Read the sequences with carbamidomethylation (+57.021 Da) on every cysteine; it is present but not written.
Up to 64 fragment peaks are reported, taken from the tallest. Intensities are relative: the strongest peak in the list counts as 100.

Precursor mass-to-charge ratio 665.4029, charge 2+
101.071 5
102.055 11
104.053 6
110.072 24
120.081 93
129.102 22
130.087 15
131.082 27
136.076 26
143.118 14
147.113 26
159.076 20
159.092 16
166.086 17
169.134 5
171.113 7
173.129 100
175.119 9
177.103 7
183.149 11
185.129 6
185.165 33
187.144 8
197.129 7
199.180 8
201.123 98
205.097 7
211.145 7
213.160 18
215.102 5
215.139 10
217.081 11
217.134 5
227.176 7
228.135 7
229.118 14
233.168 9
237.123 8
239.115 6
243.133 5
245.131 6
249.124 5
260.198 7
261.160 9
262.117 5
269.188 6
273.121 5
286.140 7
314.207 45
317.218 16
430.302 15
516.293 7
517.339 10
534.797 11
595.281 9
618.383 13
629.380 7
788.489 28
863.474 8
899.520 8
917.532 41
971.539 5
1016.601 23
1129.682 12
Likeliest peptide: SILVEGLTSLGIK
Match confidence: confident, 99%
Alternatives: none close
PTMs: none | Chemical formula: C60H108N14O19 | Cleavage: one end was not made by the enzyme | Residues the ladder does not order: S1-I2, G6-L7
Explained peaks:
101.071 5 none
102.055 11 imm. E
104.053 6 none
110.072 24 none
120.081 93 none
129.102 22 y1-H2O
130.087 15 y1-NH3
131.082 27 none
136.076 26 none
143.118 14 internal GL-CO
147.113 26 y1
159.076 20 none
159.092 16 none
166.086 17 none
169.134 5 none
171.113 7 internal GL
173.129 100 a2
175.119 9 none
177.103 7 none
183.149 11 none
185.129 6 none
185.165 33 internal LV-CO
187.144 8 internal LT-CO
197.129 7 internal LT-H2O
199.180 8 internal IL-CO
201.123 98 b2
205.097 7 none
211.145 7 none
213.160 18 internal LV
215.102 5 none
215.139 10 internal LT
217.081 11 none
217.134 5 none
227.176 7 internal IL
228.135 7 none
229.118 14 internal VE
233.168 9 none
237.123 8 none
239.115 6 none
243.133 5 none
245.131 6 none
249.124 5 none
260.198 7 y2
261.160 9 none
262.117 5 none
269.188 6 none
273.121 5 none
286.140 7 internal VEG
314.207 45 b3
317.218 16 y3
430.302 15 y4
516.293 7 none
517.339 10 y5
534.797 11 none
595.281 9 none
618.383 13 y6
629.380 7 none
788.489 28 y8
863.474 8 none
899.520 8 y9-H2O
917.532 41 y9
971.539 5 none
1016.601 23 y10
1129.682 12 y11

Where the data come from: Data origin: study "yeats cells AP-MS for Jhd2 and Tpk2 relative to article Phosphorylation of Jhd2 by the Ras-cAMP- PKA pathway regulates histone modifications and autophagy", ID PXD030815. Taxon: Saccharomyces cerevisiae. Yeast grown in YPD to OD600 1.0; bead-beater lysis; anti-FLAG or IgG bead pull-down of tagged bait; on-bead reduction, alkylation, trypsin digestion; C18 desalting; nanoLC (PepMap C18, 70 min gradient) on Q Exactive HF, DDA; Proteome Discoverer search with phosphosites. The proteins were cleaved with trypsin. Fragmentation: HCD; instrument: Q Exactive HF.